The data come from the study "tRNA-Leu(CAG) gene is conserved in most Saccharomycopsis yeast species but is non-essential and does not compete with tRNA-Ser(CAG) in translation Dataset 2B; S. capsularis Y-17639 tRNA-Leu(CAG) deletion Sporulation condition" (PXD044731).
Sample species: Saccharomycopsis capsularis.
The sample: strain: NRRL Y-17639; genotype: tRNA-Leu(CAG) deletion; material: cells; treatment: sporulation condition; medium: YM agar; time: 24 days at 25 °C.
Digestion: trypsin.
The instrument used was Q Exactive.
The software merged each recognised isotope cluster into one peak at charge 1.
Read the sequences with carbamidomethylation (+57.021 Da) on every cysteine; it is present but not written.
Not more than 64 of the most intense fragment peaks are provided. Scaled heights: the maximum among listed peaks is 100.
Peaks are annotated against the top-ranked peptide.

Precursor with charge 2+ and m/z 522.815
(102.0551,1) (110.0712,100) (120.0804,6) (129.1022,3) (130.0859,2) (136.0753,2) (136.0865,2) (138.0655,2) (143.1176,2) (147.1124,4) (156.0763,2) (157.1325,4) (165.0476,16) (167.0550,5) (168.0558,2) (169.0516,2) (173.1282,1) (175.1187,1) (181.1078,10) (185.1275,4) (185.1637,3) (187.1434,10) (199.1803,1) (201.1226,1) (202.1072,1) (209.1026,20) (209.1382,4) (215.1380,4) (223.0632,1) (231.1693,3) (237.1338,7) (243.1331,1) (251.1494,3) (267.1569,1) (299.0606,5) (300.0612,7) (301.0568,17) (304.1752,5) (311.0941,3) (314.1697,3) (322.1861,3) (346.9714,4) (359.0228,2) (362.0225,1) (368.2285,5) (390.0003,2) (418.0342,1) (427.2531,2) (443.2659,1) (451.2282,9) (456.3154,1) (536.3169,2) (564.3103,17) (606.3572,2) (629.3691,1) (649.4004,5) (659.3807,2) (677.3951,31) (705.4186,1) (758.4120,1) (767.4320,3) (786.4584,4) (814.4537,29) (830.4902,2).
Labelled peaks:
231.1693: y2 +VL
368.2285: y3 +H
209.1026: b2 +HA
322.1861: b3 +L
451.2282: b4 +E
564.3103: b5 +I
677.3951: b6 +I
814.4537: b7 +H
304.1752: b3-H2O
659.3807: b6-H2O
181.1078: a2
536.3169: a5
649.4004: a6
786.4584: a7
157.1325: internal AL-CO
185.1275: internal AL
209.1382: internal HV-CO
215.1380: internal LE-CO
237.1338: internal HV
243.1331: internal LE
251.1494: internal IH
314.1697: internal ALE
427.2531: internal ALEI
102.0551: imm. E
110.0712: imm. H
Suggested sequence: HALEIIHVL
Probability: 98%
PTMs: none
Chemical formula: C49H81N13O12
Monoisotopic mass: 1043.6128 Da
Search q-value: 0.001
Protein: Ribosomal 40S subunit protein S5 (DASC09_014250, A0AAV5QI87)
Measured neutral mass: 1043.615 Da
Termini: one end was not made by the enzyme
Residues whose order the peaks leave open: H1-A2, V8-L9